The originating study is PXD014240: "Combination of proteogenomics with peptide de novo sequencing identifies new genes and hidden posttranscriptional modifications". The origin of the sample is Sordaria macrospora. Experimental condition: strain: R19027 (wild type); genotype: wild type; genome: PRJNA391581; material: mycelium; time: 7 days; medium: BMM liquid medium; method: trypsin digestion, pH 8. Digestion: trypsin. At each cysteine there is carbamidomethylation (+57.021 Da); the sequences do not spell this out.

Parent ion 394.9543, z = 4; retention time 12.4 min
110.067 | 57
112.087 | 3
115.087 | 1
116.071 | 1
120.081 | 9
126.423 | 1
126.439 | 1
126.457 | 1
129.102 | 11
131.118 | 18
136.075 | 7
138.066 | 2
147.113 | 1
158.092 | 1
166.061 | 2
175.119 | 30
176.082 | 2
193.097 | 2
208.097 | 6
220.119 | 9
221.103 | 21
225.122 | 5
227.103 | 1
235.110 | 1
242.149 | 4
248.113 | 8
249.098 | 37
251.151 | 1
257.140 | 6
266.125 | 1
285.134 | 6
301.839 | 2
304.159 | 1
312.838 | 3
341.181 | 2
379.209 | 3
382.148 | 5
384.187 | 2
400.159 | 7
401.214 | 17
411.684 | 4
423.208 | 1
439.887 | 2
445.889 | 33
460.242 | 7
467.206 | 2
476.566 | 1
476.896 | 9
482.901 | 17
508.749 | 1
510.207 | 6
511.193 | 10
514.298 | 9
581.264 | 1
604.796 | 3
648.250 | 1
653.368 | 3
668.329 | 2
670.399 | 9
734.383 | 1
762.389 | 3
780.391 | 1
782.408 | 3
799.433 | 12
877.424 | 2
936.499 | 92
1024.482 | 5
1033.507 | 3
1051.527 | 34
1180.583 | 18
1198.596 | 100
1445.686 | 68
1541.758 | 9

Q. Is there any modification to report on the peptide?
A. No.

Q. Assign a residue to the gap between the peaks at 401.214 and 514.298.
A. The gap is 113.084, which matches leucine or isoleucine (L/I), residue mass 113.084.

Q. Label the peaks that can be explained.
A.
ion	m/z
y1+ +R	175.119
y2+ +E	304.159
y3+ +P	401.214
y4+ +I	514.298
y5+ +R	670.399
y7+ +HE	936.499
y7+++	312.838
y8+ +D	1051.527
y9+ +F	1198.596
y10++ +H	668.329
y10+++	445.889
b2+ +LQ	242.149
b3+ +H	379.209
y1-NH3+	158.092
y3-NH3+	384.187
y5-NH3+	653.368
y6-NH3+	782.408
y7-NH3++	460.242
y9-H2O+	1180.583
b2-NH3+	225.122
int PE	227.103
int HF-CO	257.140
int QH	266.125
int HF	285.134
int HFD	400.159
int HER	423.208
Imm-R-NH3	112.087
Imm-F	120.081

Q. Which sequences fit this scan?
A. LQHFDHERIPER
Estimated probability: 99%